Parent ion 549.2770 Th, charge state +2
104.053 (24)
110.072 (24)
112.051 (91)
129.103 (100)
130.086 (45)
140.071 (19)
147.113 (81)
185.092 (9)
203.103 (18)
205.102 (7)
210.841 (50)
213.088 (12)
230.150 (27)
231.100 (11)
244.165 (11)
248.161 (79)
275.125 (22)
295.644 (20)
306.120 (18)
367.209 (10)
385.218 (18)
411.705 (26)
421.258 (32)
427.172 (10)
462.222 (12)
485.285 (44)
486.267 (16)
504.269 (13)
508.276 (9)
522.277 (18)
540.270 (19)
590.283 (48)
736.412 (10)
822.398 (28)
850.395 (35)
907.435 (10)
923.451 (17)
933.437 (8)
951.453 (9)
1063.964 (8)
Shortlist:
1) Q[-17.0265]GHRQPYTK [tentative, 50%]
2) QGHRQ[-17.0265]PYTK [doubtful, 20%]
3) ETMTIHHTK [doubtful, 10%]
Neutral mass: 1096.539 Da
Fragment annotation for the first candidate:
  110.07 imm(H)
  129.10 y1-18
  130.09 y1-17
  147.11 y1
  230.15 y2-18
  248.16 y2
  295.64 b5(2+)
  306.12 b3
  462.22 b4
  508.28 y4
  540.27 precursor-18(2+)
  590.28 b5
  822.40 a7
  850.40 b7
  923.45 a8
  933.44 b8-18
  951.45 b8

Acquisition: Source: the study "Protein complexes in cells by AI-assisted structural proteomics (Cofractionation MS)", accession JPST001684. Material from Bacillus subtilis subsp. subtilis str. 168 was analysed. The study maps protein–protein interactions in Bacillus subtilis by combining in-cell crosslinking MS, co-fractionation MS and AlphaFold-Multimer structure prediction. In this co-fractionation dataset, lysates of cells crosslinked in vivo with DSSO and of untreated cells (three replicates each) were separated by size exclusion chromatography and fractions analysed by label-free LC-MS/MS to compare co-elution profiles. Sample details: strain: 168. Enzymatic digestion was performed using trypsin. The spectra were recorded on Q Exactive.